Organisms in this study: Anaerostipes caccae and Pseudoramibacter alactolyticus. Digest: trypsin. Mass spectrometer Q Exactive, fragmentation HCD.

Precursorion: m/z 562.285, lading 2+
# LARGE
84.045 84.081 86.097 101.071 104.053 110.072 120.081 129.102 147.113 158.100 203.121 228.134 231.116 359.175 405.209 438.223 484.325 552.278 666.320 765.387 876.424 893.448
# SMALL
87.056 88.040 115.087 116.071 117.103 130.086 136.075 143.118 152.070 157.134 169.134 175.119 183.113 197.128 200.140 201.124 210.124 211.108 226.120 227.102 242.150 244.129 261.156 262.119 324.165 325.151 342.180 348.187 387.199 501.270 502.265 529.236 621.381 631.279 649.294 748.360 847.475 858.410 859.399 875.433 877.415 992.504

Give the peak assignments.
{"y1": 147.113, "y2": 261.156, "y3": 348.187, "y4": 405.209, "y5": 552.278, "y6": 666.320, "y7": 765.387, "y8": 893.448, "b2": 231.116, "b3": 359.175, "y1-H2O": 129.102, "y1-NH3": 130.086, "y2-NH3": 244.129, "y4-H2O": 387.199, "y6-NH3": 649.294, "y6-NH3++": 325.151, "y7-NH3": 748.360, "y8-H2O": 875.433, "y8-NH3": 876.424, "y8-H2O++": 438.223, "a2": 203.121, "VQ-CO internal": 200.140, "VQ internal": 228.134, "NF internal": 262.119, "imm Q-NH3": 84.045, "imm K-NH3": 84.081, "imm N": 87.056, "imm Q": 101.071, "imm M": 104.053, "imm F": 120.081}

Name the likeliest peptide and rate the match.
MVQVNFGSNK - very high